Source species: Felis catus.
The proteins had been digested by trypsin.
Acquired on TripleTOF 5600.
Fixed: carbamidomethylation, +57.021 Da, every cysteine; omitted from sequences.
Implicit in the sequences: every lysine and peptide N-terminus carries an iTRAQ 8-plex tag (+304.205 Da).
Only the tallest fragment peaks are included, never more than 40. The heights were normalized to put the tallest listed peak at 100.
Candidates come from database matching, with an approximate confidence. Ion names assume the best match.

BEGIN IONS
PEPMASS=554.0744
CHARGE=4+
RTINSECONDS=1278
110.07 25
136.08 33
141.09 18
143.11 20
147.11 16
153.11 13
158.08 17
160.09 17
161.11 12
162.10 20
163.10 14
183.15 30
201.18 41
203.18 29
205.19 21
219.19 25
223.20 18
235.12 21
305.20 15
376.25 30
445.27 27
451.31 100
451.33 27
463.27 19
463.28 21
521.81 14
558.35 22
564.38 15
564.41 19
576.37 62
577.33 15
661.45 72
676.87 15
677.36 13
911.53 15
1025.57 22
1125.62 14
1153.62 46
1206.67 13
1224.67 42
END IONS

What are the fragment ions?
451.31 y1 +K, 564.41 y2 +I, 661.45 y3 +P, 376.25 b1 +A, 463.28 b2 +S, 576.37 b3 +L, 911.53 b6 +PHT, 1025.57 b7 +N, 1153.62 b8 +Q, 1224.67 b9 +A, 676.87 b10++ +Q, 445.27 b2-H2O, 558.35 b3-H2O, 1206.67 b9-H2O, 235.12 int. PH

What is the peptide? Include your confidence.
ASLPHTNQAQVTPIK, 0.99

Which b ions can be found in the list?
b1, b2, b3, b6, b7, b8, b9 and b10.

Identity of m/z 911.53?
You are looking at b6 at m/z 911.53, which corresponds to the first 6 residues (ASLPHT), charge 1+.